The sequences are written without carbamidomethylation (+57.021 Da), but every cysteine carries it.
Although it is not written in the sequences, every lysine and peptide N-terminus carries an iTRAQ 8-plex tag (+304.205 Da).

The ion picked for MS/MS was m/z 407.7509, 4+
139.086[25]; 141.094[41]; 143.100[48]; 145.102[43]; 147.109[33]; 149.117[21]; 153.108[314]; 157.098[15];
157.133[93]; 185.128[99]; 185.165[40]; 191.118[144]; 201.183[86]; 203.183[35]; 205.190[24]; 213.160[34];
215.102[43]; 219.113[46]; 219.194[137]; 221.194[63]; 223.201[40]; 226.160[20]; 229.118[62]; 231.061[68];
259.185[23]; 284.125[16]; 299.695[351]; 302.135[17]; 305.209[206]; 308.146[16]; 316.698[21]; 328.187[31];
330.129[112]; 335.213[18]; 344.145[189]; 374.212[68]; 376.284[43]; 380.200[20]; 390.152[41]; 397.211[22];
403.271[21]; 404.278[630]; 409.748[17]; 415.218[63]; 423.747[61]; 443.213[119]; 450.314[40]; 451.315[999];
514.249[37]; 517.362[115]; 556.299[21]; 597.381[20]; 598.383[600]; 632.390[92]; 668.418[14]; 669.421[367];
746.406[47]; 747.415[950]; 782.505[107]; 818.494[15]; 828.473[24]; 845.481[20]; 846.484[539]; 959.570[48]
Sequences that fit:
  VLDDVLAFK | 0.99
Modifications: only the fixed ones; Precursor mass error: -3.8 ppm; Protein: Uncharacterized protein (PTTT1_LOCUS14919, A0A8J9T9T7); Location: 47-55; Observed mass: 1626.974 Da; Order not fixed by the main ion series: none
Marked peaks: 157.13 = internal LA-CO, 185.13 = internal LA, 185.17 = internal VL-CO, 191.12 = internal AF-CO, 213.16 = internal VL, 215.10 = internal DV, 219.11 = internal AF, 226.16 = y1++, 229.12 = internal LD, 231.06 = internal DD, 299.70 = y2++, 305.21 = intact tag, 328.19 = internal DVL, 330.13 = internal DDV, 335.21 = y3++, 344.15 = internal LDD, 376.28 = a1, 404.28 = b1, 443.21 = internal LDDV, 451.32 = y1, 517.36 = b2, 598.38 = y2, 632.39 = b3, 669.42 = y3, 747.42 = b4, 782.51 = y4, 828.47 = b5-H2O, 846.48 = b5, 959.57 = b6

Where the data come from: Origin (species): Phaeodactylum tricornutum. Experimental condition: material: cells. Protease: trypsin. Acquisition was done on LTQ Orbitrap Velos.